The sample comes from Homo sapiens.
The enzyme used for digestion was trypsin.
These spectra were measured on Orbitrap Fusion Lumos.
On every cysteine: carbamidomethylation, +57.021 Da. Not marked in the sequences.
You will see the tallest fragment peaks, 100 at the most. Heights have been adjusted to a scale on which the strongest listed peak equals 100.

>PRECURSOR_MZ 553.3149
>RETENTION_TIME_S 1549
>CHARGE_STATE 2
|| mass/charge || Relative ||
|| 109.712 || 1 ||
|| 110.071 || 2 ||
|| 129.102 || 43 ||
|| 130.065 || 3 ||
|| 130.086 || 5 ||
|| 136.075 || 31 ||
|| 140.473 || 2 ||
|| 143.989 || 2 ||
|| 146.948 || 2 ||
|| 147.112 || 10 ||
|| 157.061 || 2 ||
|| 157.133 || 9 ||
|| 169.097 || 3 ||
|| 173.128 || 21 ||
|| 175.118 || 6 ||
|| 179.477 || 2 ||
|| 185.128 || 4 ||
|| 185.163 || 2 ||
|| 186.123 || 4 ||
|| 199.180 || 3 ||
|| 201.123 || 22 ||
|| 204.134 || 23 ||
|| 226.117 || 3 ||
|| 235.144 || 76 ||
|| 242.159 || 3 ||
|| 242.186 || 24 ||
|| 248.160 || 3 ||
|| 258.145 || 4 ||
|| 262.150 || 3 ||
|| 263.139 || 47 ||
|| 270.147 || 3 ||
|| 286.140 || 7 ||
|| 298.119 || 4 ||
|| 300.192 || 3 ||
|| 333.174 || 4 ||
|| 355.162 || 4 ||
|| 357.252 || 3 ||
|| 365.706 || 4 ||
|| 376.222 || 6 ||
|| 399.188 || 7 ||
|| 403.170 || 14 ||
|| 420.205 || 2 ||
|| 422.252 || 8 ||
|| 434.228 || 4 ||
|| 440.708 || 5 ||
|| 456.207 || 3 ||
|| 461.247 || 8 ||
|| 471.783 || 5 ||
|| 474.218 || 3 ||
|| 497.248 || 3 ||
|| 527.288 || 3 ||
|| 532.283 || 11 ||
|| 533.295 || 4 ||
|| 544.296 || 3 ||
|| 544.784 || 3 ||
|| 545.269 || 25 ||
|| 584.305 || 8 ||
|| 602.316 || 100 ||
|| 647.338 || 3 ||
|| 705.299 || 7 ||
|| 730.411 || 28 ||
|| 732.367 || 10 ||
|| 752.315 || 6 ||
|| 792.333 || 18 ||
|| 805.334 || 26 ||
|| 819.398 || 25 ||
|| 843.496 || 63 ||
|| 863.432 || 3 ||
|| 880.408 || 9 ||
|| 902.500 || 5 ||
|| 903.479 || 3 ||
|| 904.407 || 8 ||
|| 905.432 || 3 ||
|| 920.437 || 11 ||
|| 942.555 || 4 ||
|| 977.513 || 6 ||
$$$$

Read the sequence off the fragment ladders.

A neutral mass of 1104.615 Da follows from the precursor at m/z 553.3149 with charge 2+.

y series, read from the C-terminus, starting from water plus a proton (19.018):
y1 147.112: +128.094 = K
y2 204.134: +57.022 = G
y3 333.174: +129.040 = E
y4 434.228: +101.054 = T
y6 602.316: +168.088 = a gap (could be A + P, in either order)
y7 730.411: +128.095 = K
y8 843.496: +113.085 = L/I
y9 942.555: +99.059 = V
The whole peptide (MH+) lies 163.07 above the last y ion, matching Y

b fragments, read from the N-terminus, starting with one proton (1.007):
b2 263.139: +262.132 = a gap (could be V + Y, in either order)
b3 376.222: +113.083 = L/I
b ion 902.500: +526.278 = a gap (residues unknown)
What remains between the final b ion and the whole peptide (MH+, less water)? 185.11 = a gap (could be G + K, in either order)

From these steps alone: YVLK[168.088 Da]TEGK. I and L are not distinguished.

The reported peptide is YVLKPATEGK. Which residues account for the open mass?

The gap of 168.088 is PA, calculated 168.090.
The whole peptide comes to 1104.618 Da, against 1104.615 measured.

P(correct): 99%
Peak identities: {"y6": 602.316, "a2": 235.144, "y8": 843.496, "b2": 263.139, "y1-H2O": 129.102, "immonium Y": 136.075, "y7": 730.411, "int. LK": 242.186, "y2": 204.134, "y1": 147.112, "y6-H2O": 584.305, "y8(2+)": 422.252, "int. PATE": 399.188, "b3": 376.222, "y9(2+)": 471.783, "y1-NH3": 130.086, "b8": 902.500, "y9": 942.555, "y4": 434.228, "y7(2+)": 365.706, "y2-H2O": 186.123, "y3": 333.174, "int. PA": 169.097, "int. PATEG": 456.207, "int. PAT": 270.147}